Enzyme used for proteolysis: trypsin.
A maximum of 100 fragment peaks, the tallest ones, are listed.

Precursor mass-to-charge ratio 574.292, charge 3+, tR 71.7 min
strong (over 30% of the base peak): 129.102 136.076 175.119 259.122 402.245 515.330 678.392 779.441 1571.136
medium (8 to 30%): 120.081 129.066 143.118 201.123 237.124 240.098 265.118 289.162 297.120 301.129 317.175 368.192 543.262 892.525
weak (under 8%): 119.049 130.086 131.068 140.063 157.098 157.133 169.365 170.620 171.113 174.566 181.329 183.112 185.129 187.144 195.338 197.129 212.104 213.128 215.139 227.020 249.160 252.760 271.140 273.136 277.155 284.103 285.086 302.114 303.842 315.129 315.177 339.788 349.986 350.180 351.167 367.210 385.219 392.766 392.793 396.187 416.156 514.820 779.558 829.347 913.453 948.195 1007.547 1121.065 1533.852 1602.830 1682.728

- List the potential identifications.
  EQGVNWDITYLLNR, probability 0.99

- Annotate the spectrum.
  129.102 is int GV-CO, 136.076 is Imm-Y, 157.098 is int GV, 175.119 is y1, 187.144 is int IT-CO, 197.129 is int IT-H2O, 215.139 is int IT, 237.124 is int TY-CO, 240.098 is b2-H2O, 249.160 is int YL-CO, 265.118 is int TY, 271.140 is int GVN, 273.136 is int NW-CO, 277.155 is int YL, 289.162 is y2, 297.120 is b3-H2O, 301.129 is int NW, 302.114 is int WD, 315.129 is b3, 385.219 is y3-NH3, 396.187 is b4-H2O, 402.245 is y3, 416.156 is int NWD, 515.330 is y4, 678.392 is y5, 779.441 is y6, 829.347 is b7, 892.525 is y7, 1007.547 is y8